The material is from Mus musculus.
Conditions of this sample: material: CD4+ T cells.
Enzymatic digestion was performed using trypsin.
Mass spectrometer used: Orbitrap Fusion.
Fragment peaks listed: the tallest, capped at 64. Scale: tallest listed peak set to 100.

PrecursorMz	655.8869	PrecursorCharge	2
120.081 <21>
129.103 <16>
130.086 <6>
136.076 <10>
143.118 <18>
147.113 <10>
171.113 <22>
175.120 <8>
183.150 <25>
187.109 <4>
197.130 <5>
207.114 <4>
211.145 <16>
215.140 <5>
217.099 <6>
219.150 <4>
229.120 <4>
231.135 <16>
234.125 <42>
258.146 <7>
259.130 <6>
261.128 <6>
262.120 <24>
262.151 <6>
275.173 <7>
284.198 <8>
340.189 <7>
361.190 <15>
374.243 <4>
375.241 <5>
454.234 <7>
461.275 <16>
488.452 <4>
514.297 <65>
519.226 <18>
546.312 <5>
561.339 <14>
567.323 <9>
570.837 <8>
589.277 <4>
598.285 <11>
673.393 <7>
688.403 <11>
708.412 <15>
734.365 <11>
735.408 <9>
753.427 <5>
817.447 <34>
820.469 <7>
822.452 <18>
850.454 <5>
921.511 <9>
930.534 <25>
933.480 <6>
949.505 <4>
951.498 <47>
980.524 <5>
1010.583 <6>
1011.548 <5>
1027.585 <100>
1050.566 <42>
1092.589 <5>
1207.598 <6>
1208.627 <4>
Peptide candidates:
* GIIPLENLSVQK (0.99)
Modified residues: none
Bonds covered: 9 of 11
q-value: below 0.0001
From protein: Cytohesin-4 (Cyth4, Q80YW0)
Precursor neutral mass: 1309.759 Da
Residues whose order the peaks leave open: G1-I2, N7-L8
Marked peaks: 147.11 [y1], 275.17 [y2], 374.24 [y3], 461.28 [y4], 688.40 [y6], 817.45 [y7], 930.53 [y8], 1027.59 [y9], 514.30 [y9^2], 570.84 [y10^2], 171.11 [b2], 284.20 [b3], 129.10 [y1-H2O], 130.09 [y1-NH3], 258.15 [y2-NH3], 143.12 [a2], 340.19 [internal-PLE], 454.23 [internal-PLEN]